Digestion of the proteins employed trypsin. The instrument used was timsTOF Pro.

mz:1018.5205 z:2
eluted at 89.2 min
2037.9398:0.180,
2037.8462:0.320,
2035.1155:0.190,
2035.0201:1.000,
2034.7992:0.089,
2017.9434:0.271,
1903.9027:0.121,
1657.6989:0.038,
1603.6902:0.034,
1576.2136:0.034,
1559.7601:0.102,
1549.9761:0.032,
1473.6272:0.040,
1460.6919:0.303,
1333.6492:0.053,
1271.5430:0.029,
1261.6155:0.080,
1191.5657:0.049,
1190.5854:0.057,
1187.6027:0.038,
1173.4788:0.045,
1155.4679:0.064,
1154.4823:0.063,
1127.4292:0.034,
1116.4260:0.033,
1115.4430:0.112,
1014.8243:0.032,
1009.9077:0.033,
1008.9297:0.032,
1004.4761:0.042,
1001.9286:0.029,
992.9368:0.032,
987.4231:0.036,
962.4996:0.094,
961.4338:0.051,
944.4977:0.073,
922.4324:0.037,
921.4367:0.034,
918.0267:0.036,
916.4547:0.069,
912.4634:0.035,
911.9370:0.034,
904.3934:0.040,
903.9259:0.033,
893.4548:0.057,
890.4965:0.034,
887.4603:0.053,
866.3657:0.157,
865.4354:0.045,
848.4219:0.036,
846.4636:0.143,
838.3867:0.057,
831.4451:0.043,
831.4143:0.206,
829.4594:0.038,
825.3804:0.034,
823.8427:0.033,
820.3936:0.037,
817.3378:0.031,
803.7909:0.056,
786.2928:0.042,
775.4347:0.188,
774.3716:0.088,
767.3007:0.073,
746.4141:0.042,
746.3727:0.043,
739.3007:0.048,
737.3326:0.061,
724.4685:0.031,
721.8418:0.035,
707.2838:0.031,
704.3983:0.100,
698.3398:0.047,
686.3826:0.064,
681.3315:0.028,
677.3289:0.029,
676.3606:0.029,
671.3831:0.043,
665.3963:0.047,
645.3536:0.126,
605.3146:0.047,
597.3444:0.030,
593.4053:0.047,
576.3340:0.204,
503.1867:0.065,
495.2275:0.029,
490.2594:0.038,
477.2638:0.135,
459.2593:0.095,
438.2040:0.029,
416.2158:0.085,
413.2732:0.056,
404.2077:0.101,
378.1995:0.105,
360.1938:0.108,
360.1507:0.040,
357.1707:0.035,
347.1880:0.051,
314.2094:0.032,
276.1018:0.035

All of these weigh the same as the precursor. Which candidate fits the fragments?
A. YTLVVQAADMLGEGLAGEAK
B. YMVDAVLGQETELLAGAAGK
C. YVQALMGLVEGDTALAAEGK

Choice A (YTLVVQAADMLGEGLAGEAK). How many b and y ions match? 15 for A, 0 for B and 2 for C.

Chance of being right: 0.99
Peak annotations: 347.1880 is y3; 404.2077 is y4; 645.3536 is y7; 831.4143 is y9; 944.4977 is y10; 1190.5854 is y12; 1261.6155 is y13; 1460.6919 is y15; 1559.7601 is y16; 378.1995 is b3; 477.2638 is b4; 576.3340 is b5; 704.3983 is b6; 775.4347 is b7; 846.4636 is b8; 721.8418 is y15-H2O++; 360.1938 is b3-H2O; 459.2593 is b4-H2O; 686.3826 is b6-H2O; 1187.6027 is b11-H2O; 413.2732 is internal-TLVV